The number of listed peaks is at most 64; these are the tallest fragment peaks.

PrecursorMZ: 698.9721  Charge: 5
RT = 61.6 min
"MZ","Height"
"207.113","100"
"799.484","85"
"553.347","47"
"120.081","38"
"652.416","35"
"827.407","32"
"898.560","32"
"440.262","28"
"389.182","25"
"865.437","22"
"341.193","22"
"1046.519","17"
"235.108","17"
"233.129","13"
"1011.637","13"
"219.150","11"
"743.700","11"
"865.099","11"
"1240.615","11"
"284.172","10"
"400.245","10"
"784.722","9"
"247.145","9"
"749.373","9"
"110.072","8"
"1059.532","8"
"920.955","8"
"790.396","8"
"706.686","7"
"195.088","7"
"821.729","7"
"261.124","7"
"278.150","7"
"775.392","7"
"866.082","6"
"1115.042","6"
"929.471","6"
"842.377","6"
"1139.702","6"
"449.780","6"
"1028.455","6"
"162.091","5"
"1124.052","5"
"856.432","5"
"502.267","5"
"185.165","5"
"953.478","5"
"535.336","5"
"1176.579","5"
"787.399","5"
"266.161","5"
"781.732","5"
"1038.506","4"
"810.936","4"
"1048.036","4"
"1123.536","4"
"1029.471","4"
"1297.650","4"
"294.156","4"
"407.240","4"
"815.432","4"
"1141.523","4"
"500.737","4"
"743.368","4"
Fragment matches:
- 110.072: immonium H
- 120.081: immonium F
- 195.088: int(GH)
- 207.113: a(2)
- 219.150: int(VF-CO)
- 233.129: int(PY-CO)
- 235.108: b(2)
- 247.145: int(VF)
- 261.124: int(PY)
- 266.161: y(2)-H2O
- 284.172: y(2)
- 294.156: int(VGH)
- 341.193: y(3)
- 389.182: int(QPY)
- 400.245: y(7)++
- 407.240: int(LVGH)
- 440.262: y(4)
- 449.780: y(8)++
- 502.267: int(PYQI)
- 553.347: y(5)
- 652.416: y(6)
- 784.722: b(19)+++
- 799.484: y(7)
- 827.407: b(20)+++
- 842.377: b(7)
- 865.099: b(21)+++
- 865.437: b(21)+++ isotope
- 898.560: y(8)
- 1011.637: y(9)
- 1028.455: b(8)
- 1046.519: b(17)++
- 1123.536: b(9)-H2O
- 1139.702: y(10)
- 1176.579: b(19)++
- 1240.615: b(20)++
Peptide candidates:
* SFQNVHEWLEETKVHVQPYQIVFVLVGHK, 0.99
Monoisotopic mass: 3489.8197 Da | Precursor mass error: +1.3 ppm | Cleavages seen: 13 of 28 | Species: Homo sapiens

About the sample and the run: Taxon: Homo sapiens. Digestion: trypsin. These are HCD spectra.